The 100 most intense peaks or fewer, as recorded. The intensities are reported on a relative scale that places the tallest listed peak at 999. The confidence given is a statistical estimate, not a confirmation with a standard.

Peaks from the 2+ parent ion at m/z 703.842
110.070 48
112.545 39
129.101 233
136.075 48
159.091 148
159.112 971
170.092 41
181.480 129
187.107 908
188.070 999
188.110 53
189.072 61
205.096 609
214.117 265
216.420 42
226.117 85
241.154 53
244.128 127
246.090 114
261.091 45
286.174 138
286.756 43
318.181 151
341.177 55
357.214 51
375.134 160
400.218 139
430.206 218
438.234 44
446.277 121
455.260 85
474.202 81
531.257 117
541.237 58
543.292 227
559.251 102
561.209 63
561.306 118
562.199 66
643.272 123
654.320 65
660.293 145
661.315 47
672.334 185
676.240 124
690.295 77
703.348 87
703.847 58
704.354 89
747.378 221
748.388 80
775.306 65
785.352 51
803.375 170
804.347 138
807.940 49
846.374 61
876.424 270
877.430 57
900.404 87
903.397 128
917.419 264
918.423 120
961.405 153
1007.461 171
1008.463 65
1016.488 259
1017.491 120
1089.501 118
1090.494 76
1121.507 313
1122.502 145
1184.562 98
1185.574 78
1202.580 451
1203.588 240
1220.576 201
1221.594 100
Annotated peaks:
m/z 159.112: a2
m/z 187.107: b2
m/z 205.096: y1
m/z 1202.580: b10
m/z 1121.507: y8
m/z 876.424: y6
m/z 214.117: int. VN
m/z 1203.588: b10 iso1
m/z 543.292: y4-H2O
m/z 747.378: y5
m/z 430.206: y6-NH3(2+)
m/z 1220.576: y9
m/z 1007.461: y7
m/z 375.134: int. NME
m/z 961.405: b8
m/z 318.181: y2
m/z 159.091: immonium W
m/z 660.293: b6
m/z 1122.502: y8 iso1
m/z 400.218: b4
m/z 286.174: b3
m/z 244.128: int. DK
m/z 643.272: b6-NH3
m/z 446.277: y3
m/z 1089.501: b9
m/z 561.306: y4
m/z 531.257: b5
m/z 246.090: int. NM
m/z 559.251: int. EWDK
m/z 1184.562: b10-H2O
m/z 474.202: int. VNME
m/z 748.388: y5 iso1
m/z 1185.574: b10-H2O iso1
m/z 1008.463: y7 iso1
m/z 561.209: int. NMEW
m/z 846.374: b7
m/z 877.430: y6 iso1
m/z 188.110: b2 iso1
m/z 357.214: int. DKI
m/z 261.091: int. ME
Candidate peptides:
- SVVNMEWDKIW, probability 99%
Modified residues: none
Share of listed intensity explained: 64%
Bonds covered: 9 of 10
Taxon: Homo sapiens
Termini: one end was not made by the enzyme

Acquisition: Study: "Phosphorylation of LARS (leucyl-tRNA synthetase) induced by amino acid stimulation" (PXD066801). Taxon: Homo sapiens. The study asks which post-translational modifications leucyl-tRNA synthetase (LARS) acquires when cells are stimulated with amino acids, linked to its lysosomal, mTORC1-activating role. FLAG-tagged LARS expressed in HEK293T cells was affinity-purified after 24 h amino acid starvation or after 1 h amino acid restimulation, and the LARS gel band was analysed for phosphorylation. Conditions of this sample: strain: HEK293T; material: cells; genotype: overexpression of FLAG-tagged LARS; extract: anti-FLAG affinity purification, in-gel digest of LARS band. The peptides result from digestion with trypsin. Recorded on Orbitrap Eclipse.